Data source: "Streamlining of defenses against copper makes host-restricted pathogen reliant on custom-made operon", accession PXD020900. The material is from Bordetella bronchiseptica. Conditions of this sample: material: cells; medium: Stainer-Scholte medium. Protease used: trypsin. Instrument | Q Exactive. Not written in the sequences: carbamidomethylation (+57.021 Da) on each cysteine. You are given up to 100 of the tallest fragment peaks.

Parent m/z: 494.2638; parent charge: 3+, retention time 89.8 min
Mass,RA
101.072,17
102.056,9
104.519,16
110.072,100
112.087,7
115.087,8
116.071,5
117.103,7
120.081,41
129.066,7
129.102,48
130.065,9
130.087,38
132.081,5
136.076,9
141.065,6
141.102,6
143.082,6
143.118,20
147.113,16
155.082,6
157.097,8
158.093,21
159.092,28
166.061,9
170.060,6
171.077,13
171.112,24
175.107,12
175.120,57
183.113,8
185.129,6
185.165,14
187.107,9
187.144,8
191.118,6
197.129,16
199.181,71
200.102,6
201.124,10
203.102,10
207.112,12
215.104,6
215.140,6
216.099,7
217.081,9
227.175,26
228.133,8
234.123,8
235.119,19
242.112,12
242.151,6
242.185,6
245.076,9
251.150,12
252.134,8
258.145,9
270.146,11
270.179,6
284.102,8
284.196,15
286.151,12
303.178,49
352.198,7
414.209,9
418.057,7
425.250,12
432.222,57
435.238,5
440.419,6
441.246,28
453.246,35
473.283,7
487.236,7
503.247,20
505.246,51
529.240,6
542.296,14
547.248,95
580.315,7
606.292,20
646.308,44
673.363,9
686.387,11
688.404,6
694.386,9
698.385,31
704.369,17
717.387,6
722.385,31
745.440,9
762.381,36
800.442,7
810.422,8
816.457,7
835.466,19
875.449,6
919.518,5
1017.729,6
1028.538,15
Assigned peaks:
175.120 y1+
303.178 y3+
432.222 y4+
547.248 y5+
646.308 y6+
1028.538 y10+
203.102 b2+
453.246 b4+
722.385 b7+
835.466 b8+
158.093 y1-NH3+
286.151 y3-NH3+
414.209 y4-H2O+
529.240 y5-H2O+
435.238 b4-H2O+
704.369 b7-H2O+
175.107 a2+
425.250 a4+
694.386 a7+
252.134 internal PTA-H2O
270.146 internal PTA
284.196 internal AIV
352.198 internal TIH
102.056 imm E
110.072 imm H
112.087 imm R-NH3
Sequence: TTIHPTAIVDEGAR
Estimated confidence: 99%
Modified residues: none
Molecular formula: C63H105N19O22
Explained intensity: 40%
Bonds covered: 8 of 13
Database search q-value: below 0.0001
From protein: Transferase hexapeptide repeat protein (L490_5012, A0ABR4RFW7)
Protein positions: 2-15
Taxon: Bordetella bronchiseptica